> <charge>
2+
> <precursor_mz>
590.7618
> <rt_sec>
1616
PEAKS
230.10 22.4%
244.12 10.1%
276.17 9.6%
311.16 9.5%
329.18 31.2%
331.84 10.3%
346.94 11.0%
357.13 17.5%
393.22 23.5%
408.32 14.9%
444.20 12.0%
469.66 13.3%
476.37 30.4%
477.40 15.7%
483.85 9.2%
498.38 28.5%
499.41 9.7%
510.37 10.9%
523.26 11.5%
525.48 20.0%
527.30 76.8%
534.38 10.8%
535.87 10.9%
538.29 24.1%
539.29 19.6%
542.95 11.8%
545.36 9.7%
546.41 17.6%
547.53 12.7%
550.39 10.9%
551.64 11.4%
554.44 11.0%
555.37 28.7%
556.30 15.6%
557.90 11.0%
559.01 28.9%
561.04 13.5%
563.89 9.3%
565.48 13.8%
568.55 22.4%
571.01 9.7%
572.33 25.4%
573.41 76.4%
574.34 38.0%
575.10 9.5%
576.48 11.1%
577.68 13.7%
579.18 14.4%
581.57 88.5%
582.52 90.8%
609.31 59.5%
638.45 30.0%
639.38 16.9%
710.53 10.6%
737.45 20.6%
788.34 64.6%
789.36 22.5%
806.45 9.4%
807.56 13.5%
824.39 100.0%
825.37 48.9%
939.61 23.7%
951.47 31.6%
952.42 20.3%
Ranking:
1. AN[+0.9840]GISVDDNM[+15.9949]K (0.95)
Modifications: deamidation on N2 and oxidation on M10 | Formula: C46H77N13O21S | Theoretical neutral mass: 1179.5078 Da | Precursor error: +1.1 ppm | Share of listed intensity explained: 26% | Backbone bonds with an ion: 7 of 10 | Residues the ladder does not order: N2-G3, N9-K11
Identified fragments: 408.32 y3+; 523.26 y4+; 638.45 y5+; 737.45 y6+; 824.39 y7+; 555.37 y10++; 244.12 b3+; 357.13 b4+; 444.20 b5+; 276.17 y2-H2O+; 806.45 y7-H2O+; 581.57 precursor-H2O++; 825.37 y7+ 13C

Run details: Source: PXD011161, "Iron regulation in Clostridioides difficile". The specimen is from Clostridioides difficile 050-P50-2011. Conditions of this sample: material: cells (cytoplasmic proteome); genotype: wild type; treatment: high iron; dose: 15 µM iron; time: exponential growth phase; medium: Clostridium difficile minimal medium (CDMM). Peptides were generated by digestion with trypsin. The measurements used LTQ Orbitrap Elite as the mass spectrometer and CID for fragmentation. Fragment tolerance: 0.5 m/z.